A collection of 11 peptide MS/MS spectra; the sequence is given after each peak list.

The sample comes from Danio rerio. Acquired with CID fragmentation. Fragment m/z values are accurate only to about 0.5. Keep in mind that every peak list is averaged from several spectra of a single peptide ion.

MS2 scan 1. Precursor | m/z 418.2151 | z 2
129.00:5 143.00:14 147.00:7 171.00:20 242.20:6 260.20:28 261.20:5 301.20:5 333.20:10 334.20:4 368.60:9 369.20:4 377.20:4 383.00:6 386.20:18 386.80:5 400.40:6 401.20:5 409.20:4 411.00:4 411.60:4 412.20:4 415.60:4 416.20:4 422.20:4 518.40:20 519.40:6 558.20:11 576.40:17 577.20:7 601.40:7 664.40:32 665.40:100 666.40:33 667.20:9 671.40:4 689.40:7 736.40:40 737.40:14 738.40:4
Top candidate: VAM(ox)EEIK
Conf.: high, 99%
Runners-up: none in contention
Theoretical neutral mass: 834.4157 Da | Stretches of unproven order: none
Explained peaks:
665.40 → y5
736.40 → y6
666.40 → y5 M+1
260.20 → y2
518.40 → y4
171.00 → b2
576.40 → b5
143.00 → a2
737.40 → y6 M+1
558.20 → b5-H2O
333.20 → y5^2
368.60 → y6^2
689.40 → b6
147.00 → y1
519.40 → y4 M+1
242.20 → y2-H2O
671.40 → b6-H2O

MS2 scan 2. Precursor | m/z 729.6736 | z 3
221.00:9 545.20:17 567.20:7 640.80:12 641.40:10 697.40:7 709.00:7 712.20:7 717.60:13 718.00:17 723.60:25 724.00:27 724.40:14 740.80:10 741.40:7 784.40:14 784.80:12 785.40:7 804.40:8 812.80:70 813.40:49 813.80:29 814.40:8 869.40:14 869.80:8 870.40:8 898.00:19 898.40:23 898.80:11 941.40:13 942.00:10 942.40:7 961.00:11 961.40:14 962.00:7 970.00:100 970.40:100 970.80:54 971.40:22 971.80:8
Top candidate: TFGSGLGSSIFAGHGSSGSSGSSR
Conf.: high, 99%
Runners-up: none in contention
Theoretical neutral mass: 2185.9988 Da | Stretches of unproven order: T1-F2, A12-R24
Explained peaks:
970.00 → y22^2
812.80 → y18^2
898.40 → y20^2
545.20 → b6-H2O
869.40 → y19^2
784.40 → y17^2
941.40 → y21^2
640.80 → y14^2
961.00 → y22-H2O^2
740.80 → y16^2
221.00 → a2
567.20 → y13^2
697.40 → y15^2

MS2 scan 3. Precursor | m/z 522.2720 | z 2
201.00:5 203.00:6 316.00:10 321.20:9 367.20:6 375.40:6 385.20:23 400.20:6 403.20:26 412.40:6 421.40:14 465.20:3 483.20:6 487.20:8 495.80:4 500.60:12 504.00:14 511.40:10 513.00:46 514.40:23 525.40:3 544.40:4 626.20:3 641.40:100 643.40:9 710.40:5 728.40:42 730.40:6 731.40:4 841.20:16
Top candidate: SDLSPGSGPVK
Conf.: high, 99%
Runners-up: none in contention
Theoretical neutral mass: 1042.5295 Da | Stretches of unproven order: S1-D2, G8-K11
Explained peaks:
641.40 → y7
513.00 → precursor-H2O^2
728.40 → y8
403.20 → b4
385.20 → b4-H2O
841.20 → y9
421.40 → y9^2
316.00 → b3
321.20 → y7^2
487.20 → y5
203.00 → b2
483.20 → b5-NH3
400.20 → y4
710.40 → y8-H2O
544.40 → y6
626.20 → b7-H2O

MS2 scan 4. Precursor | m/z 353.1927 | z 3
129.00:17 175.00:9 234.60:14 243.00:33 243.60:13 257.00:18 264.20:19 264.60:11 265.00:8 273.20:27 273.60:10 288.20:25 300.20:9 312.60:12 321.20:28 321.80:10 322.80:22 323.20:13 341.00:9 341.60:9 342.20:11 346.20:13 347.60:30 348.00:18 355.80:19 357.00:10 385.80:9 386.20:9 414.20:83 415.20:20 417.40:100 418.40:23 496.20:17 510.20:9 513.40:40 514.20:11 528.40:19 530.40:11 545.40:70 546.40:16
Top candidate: VAENVQELR
Conf.: high, 99%
Runners-up: none in contention
Theoretical neutral mass: 1056.5564 Da | Stretches of unproven order: V1-E3
Explained peaks:
417.40 → y3
414.20 → b4
545.40 → y4
513.40 → b5
347.60 → precursor-H2O^3
321.20 → b6^2
273.20 → y4^2
288.20 → y2
418.40 → y3 M+1
322.80 → y5^2
415.20 → b4 M+1
546.40 → y4 M+1
175.00 → y1
385.80 → b7^2
300.20 → b3

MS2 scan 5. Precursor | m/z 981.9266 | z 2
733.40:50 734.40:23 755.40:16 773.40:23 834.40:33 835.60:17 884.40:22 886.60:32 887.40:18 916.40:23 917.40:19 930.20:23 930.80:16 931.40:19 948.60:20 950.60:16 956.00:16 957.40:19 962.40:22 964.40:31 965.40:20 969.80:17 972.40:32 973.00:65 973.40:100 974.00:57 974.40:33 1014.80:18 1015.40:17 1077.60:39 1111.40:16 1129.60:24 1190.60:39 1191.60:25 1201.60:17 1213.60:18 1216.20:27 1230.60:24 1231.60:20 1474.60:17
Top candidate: SMSSC(cam)GYLENTPFLDEL
Conf.: fairly high, 90%
Runners-up: none in contention
Theoretical neutral mass: 1961.8387 Da | Stretches of unproven order: S1-Y7, P12-F13, L14-L17
Explained peaks:
973.40 → precursor-H2O^2
733.40 → y6
1190.60 → y10
1077.60 → y9
834.40 → y7
886.60 → b8
1191.60 → y10 M+1
1129.60 → b10
1230.60 → b11
734.40 → y6 M+1
773.40 → b7
948.60 → y8
1231.60 → b11 M+1
887.40 → b8 M+1
1213.60 → b11-NH3
1474.60 → b13
1015.40 → b9
835.60 → y7 M+1
755.40 → b7-H2O
1111.40 → b10-H2O

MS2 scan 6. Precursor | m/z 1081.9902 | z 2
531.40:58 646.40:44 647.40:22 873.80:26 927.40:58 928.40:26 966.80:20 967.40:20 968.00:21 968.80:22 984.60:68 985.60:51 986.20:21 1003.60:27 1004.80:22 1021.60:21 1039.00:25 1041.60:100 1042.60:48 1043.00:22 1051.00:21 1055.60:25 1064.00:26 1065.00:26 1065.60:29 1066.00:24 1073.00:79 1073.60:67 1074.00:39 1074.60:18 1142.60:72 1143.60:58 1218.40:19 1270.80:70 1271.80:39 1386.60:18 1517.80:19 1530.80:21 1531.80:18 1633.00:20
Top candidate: TQTSSQMEGATGGPALDNQNR
Conf.: high, 99%
Runners-up: none in contention
Theoretical neutral mass: 2161.9658 Da | Stretches of unproven order: T1-S4, S5-Q6, M7-E8, G9-A10, P14-L16, N18-R21
Explained peaks:
1041.60 → y10
1073.00 → precursor-H2O^2
1142.60 → y11
1270.80 → y13
984.60 → y9
531.40 → y4
927.40 → y8
1143.60 → y11 M+1
985.60 → y9 M+1
1042.60 → y10 M+1
646.40 → y5
1271.80 → y13 M+1
1003.60 → b10-H2O
928.40 → y8 M+1
873.80 → y17^2
647.40 → y5 M+1
1530.80 → y15
1021.60 → b10
1517.80 → b16
1531.80 → y15 M+1
1386.60 → b15-H2O

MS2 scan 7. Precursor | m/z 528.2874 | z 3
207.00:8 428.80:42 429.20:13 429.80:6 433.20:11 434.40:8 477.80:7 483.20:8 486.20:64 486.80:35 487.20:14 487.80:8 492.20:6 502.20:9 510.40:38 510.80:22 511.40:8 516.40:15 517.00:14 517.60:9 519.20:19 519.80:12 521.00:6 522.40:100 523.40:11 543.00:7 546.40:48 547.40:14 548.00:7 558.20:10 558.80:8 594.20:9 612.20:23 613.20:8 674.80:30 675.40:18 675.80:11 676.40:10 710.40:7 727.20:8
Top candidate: SFTYIDPNVLKSAK
Conf.: fairly high, 90%
Runners-up: none in contention
Theoretical neutral mass: 1581.8403 Da | Stretches of unproven order: S1-Y4, P7-V9, K11-K14
Explained peaks:
522.40 → precursor-H2O^3
486.20 → y9^2
546.40 → y5
428.80 → y8^2
510.40 → b9-H2O^2
612.20 → b5
519.20 → b9^2
547.40 → y5 M+1
433.20 → y4
594.20 → b5-H2O
727.20 → b6
613.20 → b5 M+1
207.00 → a2
543.00 → y10^2

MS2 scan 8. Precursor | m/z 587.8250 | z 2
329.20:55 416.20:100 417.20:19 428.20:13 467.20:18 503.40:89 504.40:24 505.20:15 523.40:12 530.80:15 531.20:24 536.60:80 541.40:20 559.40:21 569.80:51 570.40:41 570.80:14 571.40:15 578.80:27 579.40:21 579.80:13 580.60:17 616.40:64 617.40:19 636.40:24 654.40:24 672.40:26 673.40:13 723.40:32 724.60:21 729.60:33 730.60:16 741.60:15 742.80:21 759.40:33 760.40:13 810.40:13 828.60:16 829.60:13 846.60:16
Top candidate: TSSGLLLSSPGR
Conf.: fairly high, 90%
Runners-up: none in contention
Theoretical neutral mass: 1173.6354 Da | Stretches of unproven order: T1-L5, P10-R12
Explained peaks:
416.20 → y4
503.40 → y5
616.40 → y6
329.20 → y3
759.40 → b8
729.60 → y7
578.80 → precursor-H2O^2
672.40 → b7
654.40 → b7-H2O
504.40 → y5 M+1
559.40 → b6
541.40 → b6-H2O
417.20 → y4 M+1
617.40 → y6 M+1
846.60 → b9
730.60 → y7 M+1
760.40 → b8 M+1
673.40 → b7 M+1
428.20 → b5-H2O

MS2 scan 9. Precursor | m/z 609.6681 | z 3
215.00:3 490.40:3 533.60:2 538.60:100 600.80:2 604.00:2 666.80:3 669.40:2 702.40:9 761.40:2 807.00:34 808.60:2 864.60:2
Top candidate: VDPLAIEAEKDGVPVFK
Conf.: fairly high, 90%
Runners-up: none in contention
Theoretical neutral mass: 1825.9826 Da | Stretches of unproven order: V1-D2, P3-A5, I6-K10, D11-V13, P14-K17
Explained peaks:
538.60 → y15^3
807.00 → y15^2
490.40 → y4
666.80 → y12^2
215.00 → b2
604.00 → precursor-H2O^3
669.40 → b13^2
533.60 → b10^2
761.40 → y7

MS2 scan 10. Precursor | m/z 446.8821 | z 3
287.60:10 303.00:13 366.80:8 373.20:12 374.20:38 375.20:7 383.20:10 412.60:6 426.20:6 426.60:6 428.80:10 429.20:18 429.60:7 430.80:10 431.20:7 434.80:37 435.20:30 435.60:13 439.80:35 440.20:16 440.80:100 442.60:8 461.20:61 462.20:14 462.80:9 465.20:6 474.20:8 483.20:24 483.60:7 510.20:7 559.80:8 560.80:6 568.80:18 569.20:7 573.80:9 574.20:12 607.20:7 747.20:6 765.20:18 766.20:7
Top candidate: TTSEGMSALSAQR
Conf.: high, 99%
Runners-up: none in contention
Theoretical neutral mass: 1337.6245 Da | Stretches of unproven order: S3-M6, S7-A8, Q12-R13
Explained peaks:
440.80 → precursor-H2O^3
461.20 → y4
374.20 → y3
439.80 → b9^2
483.20 → b10^2
765.20 → b8
568.80 → y11^2
462.20 → y4 M+1
303.00 → y2
574.20 → y5
383.20 → b8^2
287.60 → y5^2
430.80 → b9-H2O^2
573.80 → b12-H2O^2
474.20 → b10-H2O^2
366.80 → y7^2
559.80 → y11-H2O^2
607.20 → b6
766.20 → b8 M+1
375.20 → y3 M+1
747.20 → b8-H2O

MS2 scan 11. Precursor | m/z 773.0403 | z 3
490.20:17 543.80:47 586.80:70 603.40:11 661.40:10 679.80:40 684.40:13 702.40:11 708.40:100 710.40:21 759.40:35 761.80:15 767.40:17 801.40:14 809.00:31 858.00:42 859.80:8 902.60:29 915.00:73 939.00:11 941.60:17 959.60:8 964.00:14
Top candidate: SGDMVIVVTGWSPGSGHTNIM(ox)R
Conf.: fairly high, 90%
Runners-up: none in contention
Theoretical neutral mass: 2316.0991 Da | Stretches of unproven order: S1-M4, S12-R22
Explained peaks:
708.40 → y13^2
586.80 → y11^2
858.00 → y16^2
679.80 → y12^2
902.60 → b9
941.60 → b10-H2O
490.20 → b5
767.40 → precursor-H2O^3
964.00 → y18^2
801.40 → b8
684.40 → b7-H2O
603.40 → b6
702.40 → b7
959.60 → b10